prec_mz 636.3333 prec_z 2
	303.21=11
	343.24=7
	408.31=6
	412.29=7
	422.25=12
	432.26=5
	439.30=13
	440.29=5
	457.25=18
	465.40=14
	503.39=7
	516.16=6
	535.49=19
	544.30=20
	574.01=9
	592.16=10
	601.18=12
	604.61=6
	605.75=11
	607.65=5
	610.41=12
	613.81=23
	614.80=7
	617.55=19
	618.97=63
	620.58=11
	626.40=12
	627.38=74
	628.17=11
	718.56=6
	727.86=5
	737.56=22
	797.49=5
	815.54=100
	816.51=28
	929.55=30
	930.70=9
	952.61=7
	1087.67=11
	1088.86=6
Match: ALGTNPTNAEVK(cam)
Conf.: about even, 55%
Close rivals: ALGTNPTNAE(cam)VK, less likely, 15%
These differ only in where the modification sits.
Annotated peaks (first sequence): 303.21 y2; 343.24 b4; 408.31 y7(2+); 432.26 y3; 439.30 b5-18; 457.25 b5; 465.40 y8(2+); 503.39 y4; 516.16 y9(2+); 535.49 y10-18(2+); 544.30 y10(2+); 601.18 y11(2+); 617.55 y5; 627.38 precursor-18(2+); 718.56 y6; 797.49 y7-18; 815.54 y7; 816.51 y7 iso1; 929.55 y8; 930.70 y8 iso1; 952.61 b10-17; 1087.67 y10; 1088.86 y10 iso1

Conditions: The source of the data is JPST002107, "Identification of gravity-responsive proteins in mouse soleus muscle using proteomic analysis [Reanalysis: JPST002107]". Source organism: Mus musculus. Proteins were proteolysed with trypsin. Instrument and fragmentation method: LTQ Orbitrap Elite, CID. Fragments were measured at unit resolution, so match them within 0.5 m/z.